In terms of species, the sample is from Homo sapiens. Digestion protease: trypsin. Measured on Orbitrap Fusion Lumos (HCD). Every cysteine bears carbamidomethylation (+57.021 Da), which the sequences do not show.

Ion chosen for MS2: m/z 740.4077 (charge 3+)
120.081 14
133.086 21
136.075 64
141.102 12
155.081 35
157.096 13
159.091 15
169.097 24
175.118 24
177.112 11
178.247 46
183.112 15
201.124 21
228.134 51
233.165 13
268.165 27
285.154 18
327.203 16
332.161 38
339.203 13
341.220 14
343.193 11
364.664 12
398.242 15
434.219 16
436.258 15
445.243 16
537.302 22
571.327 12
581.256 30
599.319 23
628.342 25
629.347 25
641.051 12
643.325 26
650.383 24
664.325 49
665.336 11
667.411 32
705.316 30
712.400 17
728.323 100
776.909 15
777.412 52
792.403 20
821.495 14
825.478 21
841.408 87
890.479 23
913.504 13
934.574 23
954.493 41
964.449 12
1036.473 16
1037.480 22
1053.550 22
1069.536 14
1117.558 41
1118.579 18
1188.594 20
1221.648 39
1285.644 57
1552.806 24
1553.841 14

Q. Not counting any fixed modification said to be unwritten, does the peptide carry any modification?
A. Yes - oxidation on M17.

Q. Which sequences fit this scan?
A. GVAVNLIPGLPAYILFM(ox)CVR (near certain)

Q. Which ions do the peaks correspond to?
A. 120.081 imm F, 136.075 imm Y, 141.102 int(PA-CO), 155.081 int(PG), 157.096 b2, 169.097 int(PA), 175.118 y1, 228.134 b3, 268.165 int(IPG), 285.154 int(AVN), 327.203 b4, 332.161 int(PAY), 339.203 int(GLPA), 341.220 int(NLI), 364.664 y5++, 398.242 int(AVNL), 434.219 y3, 436.258 int(PGLPA), 445.243 int(LPAY), 537.302 b6-NH3, 581.256 y4, 599.319 int(PGLPAY), 643.325 y10++, 650.383 b7-NH3, 664.325 y5-CH4SO, 667.411 b7, 728.323 y5, 776.909 y13++, 777.412 y6-CH4SO, 821.495 b9, 841.408 y6, 934.574 b10, 954.493 y7, 1053.550 y8-CH4SO, 1117.558 y8, 1188.594 y9, 1221.648 y10-CH4SO, 1285.644 y10, 1552.806 y13

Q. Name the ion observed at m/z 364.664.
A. m/z 364.664 is y5++: the last 5 residues (FMCVR), charge 2+.

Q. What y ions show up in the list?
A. y1, y3, y4, y5, y6, y7, y8, y9, y10 and y13.

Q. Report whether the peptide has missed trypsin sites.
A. The peptide contains none.